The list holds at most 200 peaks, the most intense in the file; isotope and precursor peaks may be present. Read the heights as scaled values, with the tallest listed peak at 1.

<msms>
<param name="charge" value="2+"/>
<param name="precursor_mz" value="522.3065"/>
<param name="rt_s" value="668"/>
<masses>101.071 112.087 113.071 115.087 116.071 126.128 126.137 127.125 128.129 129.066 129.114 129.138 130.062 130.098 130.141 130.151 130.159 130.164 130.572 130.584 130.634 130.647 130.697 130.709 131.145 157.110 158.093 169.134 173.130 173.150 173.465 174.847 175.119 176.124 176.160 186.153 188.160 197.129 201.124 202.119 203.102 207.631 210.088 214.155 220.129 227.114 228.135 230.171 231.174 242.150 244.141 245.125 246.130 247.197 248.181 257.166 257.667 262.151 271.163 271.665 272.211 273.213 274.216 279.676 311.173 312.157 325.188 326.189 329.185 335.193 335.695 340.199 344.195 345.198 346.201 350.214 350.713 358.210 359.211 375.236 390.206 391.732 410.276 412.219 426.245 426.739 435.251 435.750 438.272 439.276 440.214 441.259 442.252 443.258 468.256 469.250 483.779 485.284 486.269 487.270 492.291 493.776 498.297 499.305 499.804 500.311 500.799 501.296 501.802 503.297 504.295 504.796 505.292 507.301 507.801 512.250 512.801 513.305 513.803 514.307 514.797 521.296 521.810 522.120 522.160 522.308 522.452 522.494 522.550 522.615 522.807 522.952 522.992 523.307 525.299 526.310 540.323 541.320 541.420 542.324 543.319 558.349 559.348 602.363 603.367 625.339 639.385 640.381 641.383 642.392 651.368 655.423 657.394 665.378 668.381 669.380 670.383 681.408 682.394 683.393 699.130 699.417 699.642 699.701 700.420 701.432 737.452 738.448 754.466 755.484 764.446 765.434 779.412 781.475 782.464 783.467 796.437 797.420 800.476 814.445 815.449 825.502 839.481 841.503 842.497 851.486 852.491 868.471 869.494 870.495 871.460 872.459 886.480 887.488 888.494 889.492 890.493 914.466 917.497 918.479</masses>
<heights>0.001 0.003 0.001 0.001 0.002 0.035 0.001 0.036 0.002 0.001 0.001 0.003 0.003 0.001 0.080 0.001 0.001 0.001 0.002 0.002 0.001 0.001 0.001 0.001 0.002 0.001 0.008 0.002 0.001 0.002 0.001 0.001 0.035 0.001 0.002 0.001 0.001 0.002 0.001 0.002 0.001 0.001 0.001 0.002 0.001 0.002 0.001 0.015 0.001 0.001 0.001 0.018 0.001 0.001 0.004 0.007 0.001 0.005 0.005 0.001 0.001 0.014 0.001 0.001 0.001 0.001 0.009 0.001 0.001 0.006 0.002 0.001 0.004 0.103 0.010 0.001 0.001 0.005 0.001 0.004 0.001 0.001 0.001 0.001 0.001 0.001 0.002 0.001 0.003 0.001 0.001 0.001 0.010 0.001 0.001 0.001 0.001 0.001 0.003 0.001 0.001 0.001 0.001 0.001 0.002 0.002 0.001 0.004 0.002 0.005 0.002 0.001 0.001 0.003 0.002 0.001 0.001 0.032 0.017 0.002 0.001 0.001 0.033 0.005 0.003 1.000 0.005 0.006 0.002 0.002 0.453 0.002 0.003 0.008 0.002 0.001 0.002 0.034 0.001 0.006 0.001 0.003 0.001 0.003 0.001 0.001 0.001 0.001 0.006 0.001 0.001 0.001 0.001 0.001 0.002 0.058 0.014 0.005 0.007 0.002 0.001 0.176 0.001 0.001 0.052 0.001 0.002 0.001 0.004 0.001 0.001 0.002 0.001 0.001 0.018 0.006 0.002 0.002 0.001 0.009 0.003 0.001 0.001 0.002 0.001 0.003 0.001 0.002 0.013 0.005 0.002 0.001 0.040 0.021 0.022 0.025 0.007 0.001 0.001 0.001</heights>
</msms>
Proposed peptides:
#1 (+229.16)-DPVQISR (confidence 99%)
Modified residues: a TMT 6/10/11-plex tag on the N-terminus
Elemental formula: C42[13C]4H79N12[15N]O14
Matched intensity: 70%
Bond coverage: 6 of 6
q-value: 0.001
From protein: Uncharacterized protein (CHLRE_02g077850v5, A0A2K3E0A7)
Position in protein: 647-653
Taxon: Chlamydomonas reinhardtii
Order taken from the database: none
Peak identities:
| m/z | ion |
|---|---|
| 101.071 | imm(Q) |
| 112.087 | imm(R-NH3) |
| 126.128 | reporter ion |
| 127.125 | reporter ion |
| 128.129 | reporter ion |
| 129.114 | imm(R) |
| 129.138 | reporter ion |
| 130.141 | reporter ion |
| 131.145 | reporter ion |
| 157.110 | y1-H2O+ |
| 158.093 | y1-NH3+ |
| 169.134 | int(PV-CO) |
| 173.130 | int(IS-CO) |
| 175.119 | y1+ |
| 176.124 | y1+ iso1 |
| 197.129 | int(PV) |
| 201.124 | int(IS) |
| 214.155 | int(QI-CO) |
| 228.135 | int(VQ) |
| 230.171 | tag ion |
| 231.174 | tag ion iso1 |
| 242.150 | int(QI) |
| 244.141 | y2-H2O+ |
| 245.125 | y2-NH3+ |
| 246.130 | y2-NH3+ iso1 |
| 262.151 | y2+ |
| 311.173 | int(QIS-H2O) |
| 325.188 | int(PVQ) |
| 326.189 | int(PVQ) iso1 |
| 329.185 | int(QIS) |
| 345.198 | b1+ |
| 346.201 | b1+ iso1 |
| 350.214 | y6++ |
| 350.713 | y6++ iso1 |
| 358.210 | y3-NH3+ |
| 359.211 | y3-NH3+ iso1 |
| 375.236 | y3+ |
| 438.272 | int(PVQI) |
| 439.276 | int(PVQI) iso1 |
| 442.252 | b2+ |
| 443.258 | b2+ iso1 |
| 485.284 | y4-H2O+ |
| 486.269 | y4-NH3+ |
| 487.270 | y4-NH3+ iso1 |
| 503.297 | y4+ |
| 513.305 | p-H2O++ |
| 513.803 | p-H2O++ iso1 |
| 514.307 | p-H2O++ iso2 |
| 522.308 | p++ |
| 541.320 | b3+ |
| 542.324 | b3+ iso1 |
| 602.363 | y5+ |
| 603.367 | y5+ iso1 |
| 641.383 | a4+ |
| 642.392 | a4+ iso1 |
| 651.368 | b4-H2O+ |
| 669.380 | b4+ |
| 670.383 | b4+ iso1 |
| 681.408 | y6-H2O+ |
| 682.394 | y6-NH3+ |
| 683.393 | y6-NH3+ iso1 |
| 699.417 | y6+ |
| 700.420 | y6+ iso1 |
| 754.466 | a5+ |
| 764.446 | b5-H2O+ |
| 765.434 | b5-NH3+ |
| 782.464 | b5+ |
| 783.467 | b5+ iso1 |
| 841.503 | a6+ |
| 851.486 | b6-H2O+ |
| 852.491 | b6-H2O+ iso1 |
| 869.494 | b6+ |
| 870.495 | b6+ iso1 |

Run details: The material is from Chlamydomonas reinhardtii. Enzyme used for proteolysis: trypsin. The fragmentation method was HCD, and the measurements were made on Orbitrap Fusion.